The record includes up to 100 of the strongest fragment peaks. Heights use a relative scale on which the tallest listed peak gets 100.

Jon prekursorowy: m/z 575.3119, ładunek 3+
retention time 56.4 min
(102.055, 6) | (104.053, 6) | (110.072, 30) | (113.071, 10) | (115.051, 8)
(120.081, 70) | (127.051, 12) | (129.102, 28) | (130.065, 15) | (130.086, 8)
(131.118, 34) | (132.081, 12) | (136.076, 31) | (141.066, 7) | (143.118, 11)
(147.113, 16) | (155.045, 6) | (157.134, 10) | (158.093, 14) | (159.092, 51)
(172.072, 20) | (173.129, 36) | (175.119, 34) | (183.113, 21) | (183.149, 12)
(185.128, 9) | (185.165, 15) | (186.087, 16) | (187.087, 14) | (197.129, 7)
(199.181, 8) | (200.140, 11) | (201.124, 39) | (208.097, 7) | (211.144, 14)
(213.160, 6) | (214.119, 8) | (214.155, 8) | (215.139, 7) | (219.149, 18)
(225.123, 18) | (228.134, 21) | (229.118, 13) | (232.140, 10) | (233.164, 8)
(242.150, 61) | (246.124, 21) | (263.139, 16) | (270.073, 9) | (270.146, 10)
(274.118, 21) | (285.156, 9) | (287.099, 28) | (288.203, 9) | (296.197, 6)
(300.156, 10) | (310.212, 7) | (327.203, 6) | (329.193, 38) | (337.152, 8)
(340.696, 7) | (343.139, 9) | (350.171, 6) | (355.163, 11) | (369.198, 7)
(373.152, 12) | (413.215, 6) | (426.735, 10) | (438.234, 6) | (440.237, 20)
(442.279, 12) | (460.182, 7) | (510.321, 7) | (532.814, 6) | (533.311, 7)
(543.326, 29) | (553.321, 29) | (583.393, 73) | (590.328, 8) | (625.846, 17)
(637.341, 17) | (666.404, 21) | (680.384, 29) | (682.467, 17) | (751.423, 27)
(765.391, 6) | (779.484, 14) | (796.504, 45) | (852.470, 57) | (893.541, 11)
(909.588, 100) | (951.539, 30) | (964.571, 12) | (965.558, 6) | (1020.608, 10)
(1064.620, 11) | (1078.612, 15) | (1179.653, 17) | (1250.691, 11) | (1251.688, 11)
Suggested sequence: ISSWADLVTAHTLPGR - 99%
Elemental formula: C77H122N22O23
Monoisotopic mass: 1722.9053 Da
Error: +5.0 ppm
Intensity explained: 34%
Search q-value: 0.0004
Protein match: Uridine 5'-monophosphate synthase (r-l, Q01637)
Precursor neutral mass: 1722.914 Da
Order not shown by the fragments: I1-S2, S3-W4
Labelled peaks: 852.470: y_8, 159.092: imm(W), 201.124: b_2, 329.193: y_3, 173.129: a_2, 175.119: y_1, 951.539: y_9, 110.072: imm(H), 543.326: y_5, 680.384: y_6, 751.423: y_7, 183.113: b_2-H2O, 1179.653: y_11, 625.846: y_12²⁺, 158.093: y_1-NH3, 442.279: y_4, 373.152: internal WAD, 1064.620: y_10, 1251.688: y_12 iso1, 1250.691: y_12, 426.735: y_8²⁺, 232.140: y_2, 300.156: internal ADL, 270.146: b_3-H2O, 590.328: y_11²⁺, 340.696: y_6²⁺, 533.311: y_10²⁺ iso1, 460.182: internal SWAD, 532.814: y_10²⁺

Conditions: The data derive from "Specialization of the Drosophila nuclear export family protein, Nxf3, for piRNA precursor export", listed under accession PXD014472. Source species: Drosophila melanogaster. Conditions of this sample: strain: w1118; material: ovary; genotype: wild type (control); time: 3-5 days old; treatment: Nxf3 immunoprecipitation; extract: anti-Nxf3 immunoprecipitate, on-bead trypsin digest. Proteins were digested with trypsin. How were the spectra acquired? On Q Exactive HF, using HCD.